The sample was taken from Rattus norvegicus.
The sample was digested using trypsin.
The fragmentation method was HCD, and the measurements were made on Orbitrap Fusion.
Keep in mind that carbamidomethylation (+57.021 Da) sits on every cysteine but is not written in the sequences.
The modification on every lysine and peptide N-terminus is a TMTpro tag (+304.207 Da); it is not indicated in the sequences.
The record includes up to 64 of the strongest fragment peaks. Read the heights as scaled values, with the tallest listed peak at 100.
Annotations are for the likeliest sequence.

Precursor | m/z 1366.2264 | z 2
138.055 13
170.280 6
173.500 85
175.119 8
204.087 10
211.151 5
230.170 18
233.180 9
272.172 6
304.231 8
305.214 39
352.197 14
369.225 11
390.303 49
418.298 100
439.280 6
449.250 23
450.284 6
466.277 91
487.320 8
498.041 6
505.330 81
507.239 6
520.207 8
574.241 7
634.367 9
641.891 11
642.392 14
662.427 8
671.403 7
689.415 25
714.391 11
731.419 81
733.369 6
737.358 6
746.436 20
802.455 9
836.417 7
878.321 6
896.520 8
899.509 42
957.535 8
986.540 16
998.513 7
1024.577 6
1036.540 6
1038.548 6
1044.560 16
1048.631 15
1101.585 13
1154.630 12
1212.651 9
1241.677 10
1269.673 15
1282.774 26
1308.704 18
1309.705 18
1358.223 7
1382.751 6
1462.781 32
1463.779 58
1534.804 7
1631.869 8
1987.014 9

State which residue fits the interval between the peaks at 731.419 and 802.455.
Between the peaks lies a gap of 71.036, matching alanine (A), for which the residue mass is 71.037.

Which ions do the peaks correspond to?
175.119 = y1 +R | 272.172 = y2 +P | 369.225 = y3 +P | 466.277 = y4 +P | 634.367 = y6 +PA | 731.419 = y7 +P | 802.455 = y8 +A | 899.509 = y9 +P | 986.540 = y10 +S | 1154.630 = y12 +PA | 1308.704 = y14 +PG | 1462.781 = y16 +PG | 418.298 = b1 +I | 505.330 = b2 +S | 689.415 = b4 +PS | 746.436 = b5 +G | 957.535 = b8 +PGG | 1044.560 = b9 +S | 1101.585 = b10 +G | 1269.673 = b12 +PA | 352.197 = y3-NH3 | 449.250 = y4-NH3 | 714.391 = y7-NH3 | 487.320 = b2-H2O | 671.403 = b4-H2O | 390.303 = a1 | 1241.677 = a12 | 305.214 = intact tag | 1309.705 = y14 isotope

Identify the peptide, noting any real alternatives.
- ISPSGPGGSGPAPGPGPASPAPPAPPPR (99%)